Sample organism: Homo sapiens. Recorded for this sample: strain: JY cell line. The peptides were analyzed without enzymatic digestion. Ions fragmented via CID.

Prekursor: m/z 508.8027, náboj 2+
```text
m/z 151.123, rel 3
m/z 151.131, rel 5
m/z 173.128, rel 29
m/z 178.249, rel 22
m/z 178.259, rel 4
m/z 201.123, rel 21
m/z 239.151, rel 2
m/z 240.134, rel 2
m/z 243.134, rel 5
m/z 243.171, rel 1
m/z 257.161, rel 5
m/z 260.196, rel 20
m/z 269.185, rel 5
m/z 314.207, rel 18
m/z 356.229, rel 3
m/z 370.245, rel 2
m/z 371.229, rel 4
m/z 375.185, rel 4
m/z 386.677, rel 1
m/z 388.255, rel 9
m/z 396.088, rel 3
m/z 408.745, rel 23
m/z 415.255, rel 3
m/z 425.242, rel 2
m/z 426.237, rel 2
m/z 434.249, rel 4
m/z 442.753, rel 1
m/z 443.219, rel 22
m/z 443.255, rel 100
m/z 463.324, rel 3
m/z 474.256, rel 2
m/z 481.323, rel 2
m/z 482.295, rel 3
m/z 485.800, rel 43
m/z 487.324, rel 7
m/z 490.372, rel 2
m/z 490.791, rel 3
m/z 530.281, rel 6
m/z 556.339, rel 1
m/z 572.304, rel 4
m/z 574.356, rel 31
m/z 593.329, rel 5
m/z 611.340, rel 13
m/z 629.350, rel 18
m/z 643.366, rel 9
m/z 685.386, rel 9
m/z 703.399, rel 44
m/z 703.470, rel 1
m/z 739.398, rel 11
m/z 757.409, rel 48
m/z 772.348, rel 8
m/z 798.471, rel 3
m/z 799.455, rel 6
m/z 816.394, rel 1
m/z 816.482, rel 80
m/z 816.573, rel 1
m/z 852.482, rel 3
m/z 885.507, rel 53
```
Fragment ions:
260.196  y2
388.255  y3
487.324  y4
574.356  y5
703.399  y6
816.482  y7
408.745  y7++
201.123  b2
314.207  b3
530.281  b5
629.350  b6
757.409  b7
885.507  b8
243.171  y2-NH3
370.245  y3-H2O
371.229  y3-NH3
685.386  y6-H2O
798.471  y7-H2O
799.455  y7-NH3
425.242  b4-H2O
611.340  b6-H2O
739.398  b7-H2O
434.249  b8-H2O++
173.128  a2
243.134  internal LE
257.161  internal QK
356.229  internal VQK
Peptide candidates:
#1 SLLESVQKL - 99%
Modifications: none | Elemental formula: C45H81N11O15 | Calculated mass: 1015.5914 Da | Bond coverage: 7 of 8 | Residues whose order the peaks leave open: S1-L2